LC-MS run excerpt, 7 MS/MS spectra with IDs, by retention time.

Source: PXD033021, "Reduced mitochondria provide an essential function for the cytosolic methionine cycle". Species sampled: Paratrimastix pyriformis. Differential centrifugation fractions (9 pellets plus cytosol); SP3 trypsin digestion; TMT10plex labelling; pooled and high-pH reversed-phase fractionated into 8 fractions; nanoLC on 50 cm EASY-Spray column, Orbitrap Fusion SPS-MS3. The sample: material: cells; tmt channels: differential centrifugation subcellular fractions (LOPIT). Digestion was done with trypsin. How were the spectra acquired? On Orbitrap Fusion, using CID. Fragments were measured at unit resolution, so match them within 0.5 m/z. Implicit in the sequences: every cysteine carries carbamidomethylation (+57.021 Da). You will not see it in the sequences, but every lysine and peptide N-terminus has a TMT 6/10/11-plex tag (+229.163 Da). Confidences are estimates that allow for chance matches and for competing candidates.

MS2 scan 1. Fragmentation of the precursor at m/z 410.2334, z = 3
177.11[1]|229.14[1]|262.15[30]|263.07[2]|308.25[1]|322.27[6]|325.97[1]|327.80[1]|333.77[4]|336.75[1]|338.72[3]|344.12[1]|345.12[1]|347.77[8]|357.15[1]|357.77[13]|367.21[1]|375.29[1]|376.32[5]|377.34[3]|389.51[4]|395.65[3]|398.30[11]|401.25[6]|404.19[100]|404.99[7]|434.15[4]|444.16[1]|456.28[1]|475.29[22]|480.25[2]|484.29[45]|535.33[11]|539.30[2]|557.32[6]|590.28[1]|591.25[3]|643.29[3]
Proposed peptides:
1. LITHTGDSR	99%
Elemental formula: C49[13C]4H90N15[15N]O17
Calculated monoisotopic mass: 1227.6774 Da
Protein: Class I SAM-dependent methyltransferase (PAPYR_8574, A0ABQ8UD19)
Residues: 192-200
Explained peaks: 404.19 -> parent-H2O^3, 484.29 -> b7^2, 262.15 -> y2, 475.29 -> b7-H2O^2, 535.33 -> y5, 398.30 -> b5^2, 347.77 -> b4^2, 557.32 -> b3, 434.15 -> y4

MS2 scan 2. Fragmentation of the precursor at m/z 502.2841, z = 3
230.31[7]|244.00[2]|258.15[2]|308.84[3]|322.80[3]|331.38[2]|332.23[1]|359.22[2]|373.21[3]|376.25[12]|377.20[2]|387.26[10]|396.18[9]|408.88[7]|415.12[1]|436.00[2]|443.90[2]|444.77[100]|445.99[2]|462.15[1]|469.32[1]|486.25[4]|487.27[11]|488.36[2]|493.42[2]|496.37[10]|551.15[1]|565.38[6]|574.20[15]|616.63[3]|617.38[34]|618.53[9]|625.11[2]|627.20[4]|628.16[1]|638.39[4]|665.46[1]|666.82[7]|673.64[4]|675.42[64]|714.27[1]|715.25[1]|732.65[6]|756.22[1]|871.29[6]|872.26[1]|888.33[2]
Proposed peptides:
1. EREEDIQK	99%
Elemental formula: C58[13C]8H111N15[15N]2O22
Calculated monoisotopic mass: 1503.8299 Da
Protein: 26S proteasome regulatory subunit 7 (PAPYR_10543, A0ABQ8U9I3)
Residues: 37-44
Explained peaks: 444.77 -> b5^2, 617.38 -> y3, 574.20 -> y7^2, 376.25 -> y1, 387.26 -> b4^2, 618.53 -> y3 M+1, 486.25 -> y2-H2O, 322.80 -> b3^2, 377.20 -> y1 M+1

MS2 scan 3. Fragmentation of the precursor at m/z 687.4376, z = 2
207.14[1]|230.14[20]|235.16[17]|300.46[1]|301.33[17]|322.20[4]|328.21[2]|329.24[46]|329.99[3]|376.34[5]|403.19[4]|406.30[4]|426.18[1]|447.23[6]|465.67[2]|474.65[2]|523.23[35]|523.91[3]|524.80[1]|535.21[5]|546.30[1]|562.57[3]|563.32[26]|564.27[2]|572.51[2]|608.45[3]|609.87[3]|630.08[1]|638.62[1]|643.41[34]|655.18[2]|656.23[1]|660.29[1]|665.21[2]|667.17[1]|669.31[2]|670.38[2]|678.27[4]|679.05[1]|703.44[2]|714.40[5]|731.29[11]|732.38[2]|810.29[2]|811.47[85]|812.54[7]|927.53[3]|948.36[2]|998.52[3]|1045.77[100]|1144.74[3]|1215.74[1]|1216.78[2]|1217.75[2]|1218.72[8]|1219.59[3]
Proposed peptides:
1. VPHPAPVAK	99%
Elemental formula: C59[13C]8H110N14[15N]2O14
Calculated monoisotopic mass: 1372.8597 Da
Protein: Formimidoyltransferase-cyclodeaminase (PAPYR_10839, A0ABQ8U6W1)
Residues: 532-540
Explained peaks: 1045.77 -> y8, 811.47 -> y6, 329.24 -> b1, 523.23 -> y8^2, 643.41 -> y4, 563.32 -> b3, 301.33 -> a1, 731.29 -> b5, 812.54 -> y6 M+1, 447.23 -> y2, 376.34 -> y1, 714.40 -> y5, 535.21 -> a3, 322.20 -> y4^2, 406.30 -> y6^2, 998.52 -> b8, 927.53 -> b7, 703.44 -> a5, 564.27 -> b3 M+1, 732.38 -> b5 M+1

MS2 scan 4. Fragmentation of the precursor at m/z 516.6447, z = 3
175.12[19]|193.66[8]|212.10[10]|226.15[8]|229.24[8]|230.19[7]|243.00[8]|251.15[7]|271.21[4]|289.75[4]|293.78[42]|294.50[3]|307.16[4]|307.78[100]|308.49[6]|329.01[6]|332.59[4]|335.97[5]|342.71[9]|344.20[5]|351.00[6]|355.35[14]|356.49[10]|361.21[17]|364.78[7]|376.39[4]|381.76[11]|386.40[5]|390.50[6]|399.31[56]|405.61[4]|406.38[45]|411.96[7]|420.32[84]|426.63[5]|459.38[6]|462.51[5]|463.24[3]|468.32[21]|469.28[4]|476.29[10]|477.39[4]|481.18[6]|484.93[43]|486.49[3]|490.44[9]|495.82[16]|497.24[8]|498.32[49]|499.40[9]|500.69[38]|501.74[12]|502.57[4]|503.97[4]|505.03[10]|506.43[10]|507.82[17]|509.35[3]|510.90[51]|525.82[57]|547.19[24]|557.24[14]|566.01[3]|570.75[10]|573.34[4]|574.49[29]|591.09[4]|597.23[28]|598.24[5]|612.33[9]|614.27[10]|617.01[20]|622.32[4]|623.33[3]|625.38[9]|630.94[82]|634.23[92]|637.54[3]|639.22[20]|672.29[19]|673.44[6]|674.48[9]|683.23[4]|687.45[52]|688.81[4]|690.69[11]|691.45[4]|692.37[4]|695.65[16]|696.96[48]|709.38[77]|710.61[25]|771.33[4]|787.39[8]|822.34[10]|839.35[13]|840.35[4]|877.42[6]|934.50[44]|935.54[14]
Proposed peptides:
1. RVEPQPNPLLR	99%
Elemental formula: C66[13C]4H119N20[15N]O18
Calculated monoisotopic mass: 1546.9147 Da
Protein: E3 ubiquitin-protein ligase HERC2 (PAPYR_6903, A0ABQ8UH86)
Residues: 1032-1042
Explained peaks: 307.78 -> b3^2, 420.32 -> b5^2, 630.94 -> b9^2, 709.38 -> y6, 525.82 -> b7^2, 687.45 -> b10^2, 510.90 -> parent-H2O^3, 498.32 -> y4, 934.50 -> y8, 574.49 -> b8^2, 175.12 -> y1, 935.54 -> y8 M+1, 355.35 -> y6^2, 839.35 -> b5, 614.27 -> b3, 612.33 -> y5, 499.40 -> y4 M+1, 840.35 -> b5 M+1

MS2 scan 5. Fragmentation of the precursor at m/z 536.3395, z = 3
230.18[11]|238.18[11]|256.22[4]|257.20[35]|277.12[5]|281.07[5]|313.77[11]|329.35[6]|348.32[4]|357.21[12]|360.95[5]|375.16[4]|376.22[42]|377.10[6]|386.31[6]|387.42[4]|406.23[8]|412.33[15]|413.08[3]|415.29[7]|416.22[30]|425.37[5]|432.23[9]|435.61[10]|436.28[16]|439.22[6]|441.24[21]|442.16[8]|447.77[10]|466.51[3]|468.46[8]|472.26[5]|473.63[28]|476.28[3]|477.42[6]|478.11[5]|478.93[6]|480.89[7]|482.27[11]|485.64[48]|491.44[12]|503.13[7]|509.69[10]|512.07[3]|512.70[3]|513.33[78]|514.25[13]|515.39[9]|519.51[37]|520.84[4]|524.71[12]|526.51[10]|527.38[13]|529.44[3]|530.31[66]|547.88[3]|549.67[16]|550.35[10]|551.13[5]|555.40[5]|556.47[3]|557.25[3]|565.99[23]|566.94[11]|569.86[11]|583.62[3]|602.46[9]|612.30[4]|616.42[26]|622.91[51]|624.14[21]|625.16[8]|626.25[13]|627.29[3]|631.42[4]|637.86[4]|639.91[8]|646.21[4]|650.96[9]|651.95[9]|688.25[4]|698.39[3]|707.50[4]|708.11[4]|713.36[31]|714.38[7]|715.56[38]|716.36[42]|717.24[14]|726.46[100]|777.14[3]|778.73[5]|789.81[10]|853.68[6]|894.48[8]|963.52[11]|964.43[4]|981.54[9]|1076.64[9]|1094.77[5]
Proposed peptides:
1. VILGNPASIHK	99%
Elemental formula: C68[13C]8H129N17[15N]2O18
Calculated monoisotopic mass: 1605.9972 Da
Protein: leucine--tRNA ligase (PAPYR_1880, A0ABQ8URH5)
Residues: 944-954
Explained peaks: 726.46 -> b5, 513.33 -> y2, 530.31 -> parent-H2O^3, 376.22 -> y1, 257.20 -> y2^2, 713.36 -> y4, 616.42 -> b10^2, 441.24 -> y6^2, 412.33 -> b6^2, 626.25 -> y3, 527.38 -> a3, 514.25 -> y2 M+1, 357.21 -> y4^2, 491.44 -> b8^2, 482.27 -> b8-H2O^2, 963.52 -> b8-H2O, 313.77 -> y3^2, 447.77 -> b7^2, 981.54 -> b8, 432.23 -> y6-H2O^2, 1076.64 -> b9-H2O, 894.48 -> b7, 639.91 -> y10^2, 714.38 -> y4 M+1, 377.10 -> y1 M+1, 1094.77 -> b9, 555.40 -> b3, 612.30 -> b4, 964.43 -> b8-H2O M+1, 547.88 -> b9^2, 627.29 -> y3 M+1

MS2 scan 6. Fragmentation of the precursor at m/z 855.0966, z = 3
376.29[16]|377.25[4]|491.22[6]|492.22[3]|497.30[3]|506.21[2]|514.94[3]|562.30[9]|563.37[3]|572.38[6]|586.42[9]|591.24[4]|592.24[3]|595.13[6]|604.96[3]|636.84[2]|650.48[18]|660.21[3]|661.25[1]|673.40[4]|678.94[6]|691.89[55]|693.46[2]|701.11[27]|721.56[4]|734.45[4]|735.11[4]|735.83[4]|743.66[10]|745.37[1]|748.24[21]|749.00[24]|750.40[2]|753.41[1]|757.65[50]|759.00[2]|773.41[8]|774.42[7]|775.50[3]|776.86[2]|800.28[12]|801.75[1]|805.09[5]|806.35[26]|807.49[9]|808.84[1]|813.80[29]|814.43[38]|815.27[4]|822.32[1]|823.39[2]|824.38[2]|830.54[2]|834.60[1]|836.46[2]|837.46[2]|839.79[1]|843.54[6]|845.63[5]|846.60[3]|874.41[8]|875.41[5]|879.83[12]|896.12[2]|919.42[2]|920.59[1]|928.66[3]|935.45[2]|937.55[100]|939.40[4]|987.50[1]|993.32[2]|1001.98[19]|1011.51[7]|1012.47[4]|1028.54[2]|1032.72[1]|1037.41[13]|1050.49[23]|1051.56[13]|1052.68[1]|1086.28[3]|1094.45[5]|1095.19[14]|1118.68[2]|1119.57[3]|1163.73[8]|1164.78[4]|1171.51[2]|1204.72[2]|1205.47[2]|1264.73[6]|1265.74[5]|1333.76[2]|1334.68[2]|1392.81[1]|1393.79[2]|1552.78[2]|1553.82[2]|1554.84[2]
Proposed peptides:
1. GVCNLTHCQTLIMDEADK	99%
Elemental formula: C101[13C]8H181N27[15N]2O35S3
Calculated monoisotopic mass: 2562.2646 Da
Protein: DEAD-box ATP-dependent RNA helicase 6 (PAPYR_4172, A0ABQ8UKN7)
Residues: 231-248
Explained peaks: 691.89 -> b10-H2O^2, 757.65 -> b11^2, 813.80 -> b12^2, 701.11 -> b10^2, 806.35 -> y5, 1050.49 -> y7, 650.48 -> b9^2, 376.29 -> y1, 1037.41 -> b16^2, 1051.56 -> y7 M+1, 879.83 -> b13^2, 562.30 -> y3, 586.42 -> b8^2, 807.49 -> y5 M+1, 773.41 -> b5, 1163.73 -> y8, 874.41 -> b6, 1011.51 -> b7, 491.22 -> y2, 1264.73 -> y9, 1094.45 -> b17^2, 845.63 -> y12^2, 1265.74 -> y9 M+1, 875.41 -> b6 M+1, 1164.78 -> y8 M+1, 377.25 -> y1 M+1, 1012.47 -> b7 M+1, 563.37 -> y3 M+1, 1553.82 -> y11 M+1, 506.21 -> b7^2, 1552.78 -> y11, 1171.51 -> b8

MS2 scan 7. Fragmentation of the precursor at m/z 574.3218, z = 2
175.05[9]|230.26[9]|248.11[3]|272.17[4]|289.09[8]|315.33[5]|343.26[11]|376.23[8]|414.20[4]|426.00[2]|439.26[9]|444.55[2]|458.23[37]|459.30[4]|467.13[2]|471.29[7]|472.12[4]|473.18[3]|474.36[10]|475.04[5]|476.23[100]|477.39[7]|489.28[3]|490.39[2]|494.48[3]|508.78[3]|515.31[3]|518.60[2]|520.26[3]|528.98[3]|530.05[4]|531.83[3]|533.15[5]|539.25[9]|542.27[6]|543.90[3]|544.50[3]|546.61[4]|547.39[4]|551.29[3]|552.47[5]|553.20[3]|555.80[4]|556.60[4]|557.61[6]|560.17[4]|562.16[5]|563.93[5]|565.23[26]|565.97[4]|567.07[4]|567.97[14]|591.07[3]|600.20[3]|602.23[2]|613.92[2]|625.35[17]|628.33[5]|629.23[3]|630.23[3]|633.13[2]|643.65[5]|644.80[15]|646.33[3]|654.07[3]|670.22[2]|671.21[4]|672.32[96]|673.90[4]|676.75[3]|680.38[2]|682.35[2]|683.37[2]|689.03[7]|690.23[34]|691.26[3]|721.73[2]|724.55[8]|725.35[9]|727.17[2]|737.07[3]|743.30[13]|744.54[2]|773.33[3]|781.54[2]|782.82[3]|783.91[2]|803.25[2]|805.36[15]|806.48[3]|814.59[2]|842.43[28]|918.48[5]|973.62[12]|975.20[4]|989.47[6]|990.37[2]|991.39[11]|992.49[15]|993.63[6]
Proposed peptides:
1. LDVDAVMR	99%
Elemental formula: C46[13C]4H87N12[15N]O15S
Calculated monoisotopic mass: 1146.6270 Da
Protein: SSS sodium solute transporter (PAPYR_6955, A0ABQ8UI54)
Residues: 301-308
Explained peaks: 476.23 -> y4, 672.32 -> b4, 458.23 -> b2, 690.23 -> y6, 842.43 -> b6, 565.23 -> parent-H2O^2, 805.36 -> y7, 743.30 -> b5, 973.62 -> b7, 343.26 -> b1, 539.25 -> b3-H2O, 175.05 -> y1, 725.35 -> b5-H2O, 289.09 -> y2-NH3, 477.39 -> y4 M+1, 459.30 -> b2 M+1, 691.26 -> y6 M+1, 806.48 -> y7 M+1